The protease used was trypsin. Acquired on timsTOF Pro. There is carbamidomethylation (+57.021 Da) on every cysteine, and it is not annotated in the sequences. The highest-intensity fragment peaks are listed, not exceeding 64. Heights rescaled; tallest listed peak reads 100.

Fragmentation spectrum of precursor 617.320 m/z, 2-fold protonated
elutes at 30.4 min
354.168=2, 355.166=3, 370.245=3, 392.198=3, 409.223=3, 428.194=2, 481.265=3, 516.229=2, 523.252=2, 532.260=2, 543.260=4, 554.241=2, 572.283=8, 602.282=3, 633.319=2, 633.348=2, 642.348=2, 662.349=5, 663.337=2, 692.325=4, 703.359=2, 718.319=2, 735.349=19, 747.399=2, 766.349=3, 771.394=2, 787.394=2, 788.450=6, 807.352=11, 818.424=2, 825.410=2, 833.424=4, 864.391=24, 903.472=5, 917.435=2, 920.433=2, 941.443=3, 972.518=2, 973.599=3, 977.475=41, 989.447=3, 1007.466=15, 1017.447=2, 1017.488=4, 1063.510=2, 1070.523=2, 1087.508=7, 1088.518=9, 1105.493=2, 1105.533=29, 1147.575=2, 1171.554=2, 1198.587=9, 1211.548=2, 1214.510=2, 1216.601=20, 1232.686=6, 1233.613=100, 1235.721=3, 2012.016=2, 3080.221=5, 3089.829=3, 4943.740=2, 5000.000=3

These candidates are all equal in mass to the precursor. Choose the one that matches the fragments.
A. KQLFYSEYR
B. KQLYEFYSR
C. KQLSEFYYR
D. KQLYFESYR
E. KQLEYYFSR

E - KQLEYYFSR.

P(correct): 0.99
Assigned peaks:
| m/z | ion |
|---|---|
| 409.223 | y3 |
| 572.283 | y4 |
| 735.349 | y5 |
| 864.391 | y6 |
| 977.475 | y7 |
| 1105.533 | y8 |
| 370.245 | b3 |
| 662.349 | b5 |
| 825.410 | b6 |
| 718.319 | y5-NH3 |